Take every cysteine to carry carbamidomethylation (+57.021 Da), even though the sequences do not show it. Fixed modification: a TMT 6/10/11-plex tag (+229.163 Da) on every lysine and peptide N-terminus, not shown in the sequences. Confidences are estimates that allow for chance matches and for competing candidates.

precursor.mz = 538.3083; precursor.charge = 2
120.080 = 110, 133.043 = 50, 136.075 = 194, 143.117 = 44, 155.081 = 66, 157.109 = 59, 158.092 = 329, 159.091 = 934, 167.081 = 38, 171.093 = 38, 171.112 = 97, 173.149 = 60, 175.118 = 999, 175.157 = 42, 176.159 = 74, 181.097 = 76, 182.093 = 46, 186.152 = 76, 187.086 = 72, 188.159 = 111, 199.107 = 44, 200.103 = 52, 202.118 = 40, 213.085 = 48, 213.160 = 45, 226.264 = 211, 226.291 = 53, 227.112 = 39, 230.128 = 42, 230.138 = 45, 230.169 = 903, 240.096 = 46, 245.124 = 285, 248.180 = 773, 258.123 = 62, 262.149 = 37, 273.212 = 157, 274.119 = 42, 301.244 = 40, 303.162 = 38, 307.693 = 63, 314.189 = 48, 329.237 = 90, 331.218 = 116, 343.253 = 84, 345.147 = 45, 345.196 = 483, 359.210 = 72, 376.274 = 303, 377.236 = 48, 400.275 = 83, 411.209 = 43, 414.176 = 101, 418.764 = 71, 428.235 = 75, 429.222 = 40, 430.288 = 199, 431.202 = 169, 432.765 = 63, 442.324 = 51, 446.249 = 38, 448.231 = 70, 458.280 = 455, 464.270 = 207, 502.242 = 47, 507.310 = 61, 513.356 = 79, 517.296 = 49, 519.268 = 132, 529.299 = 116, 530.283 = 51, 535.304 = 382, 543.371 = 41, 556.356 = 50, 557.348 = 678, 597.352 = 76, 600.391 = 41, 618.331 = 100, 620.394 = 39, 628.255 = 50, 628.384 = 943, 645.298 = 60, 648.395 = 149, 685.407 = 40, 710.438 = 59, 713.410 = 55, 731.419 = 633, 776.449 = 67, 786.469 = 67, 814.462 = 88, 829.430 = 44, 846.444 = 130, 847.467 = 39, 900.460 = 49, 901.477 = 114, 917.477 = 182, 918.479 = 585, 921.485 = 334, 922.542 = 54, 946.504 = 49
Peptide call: DLVAWSR
Match probability: 99%
Formula: C46[13C]4H79N12[15N]O13 | Calculated mass: 1074.6025 Da | Error: -0.4 ppm | Matched intensity: 53% | Source protein: PH-interacting protein (PHIP, Q8WWQ0) | Location: 715-721 | Taxon: Homo sapiens
Peak annotations: 143.117: internal VA-CO, 157.109: y1-H2O, 158.092: y1-NH3, 159.091: imm. W, 171.112: internal VA, 175.118: y1, 213.160: internal LV, 230.128: internal AW-CO, 230.169: cleaved tag, 245.124: y2-NH3, 258.123: internal AW, 262.149: y2, 274.119: internal WS, 345.196: b1, 430.288: a2, 431.202: y3-NH3, 448.231: y3, 458.280: b2, 502.242: y4-NH3, 519.268: y4, 529.299: precursor-H2O++, 557.348: b3, 600.391: a4, 618.331: y5, 628.384: b4, 713.410: y6-H2O, 731.419: y6, 786.469: a5, 814.462: b5

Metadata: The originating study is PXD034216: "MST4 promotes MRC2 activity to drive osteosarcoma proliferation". The sample was obtained from Homo sapiens. Sample details: strain: SaOS-2; material: osteosarcoma cells; tmt mix: MST4 overexpression and empty vector control, three replicates each. Protein digestion was performed with trypsin. Instrument and fragmentation method: Orbitrap Fusion, HCD.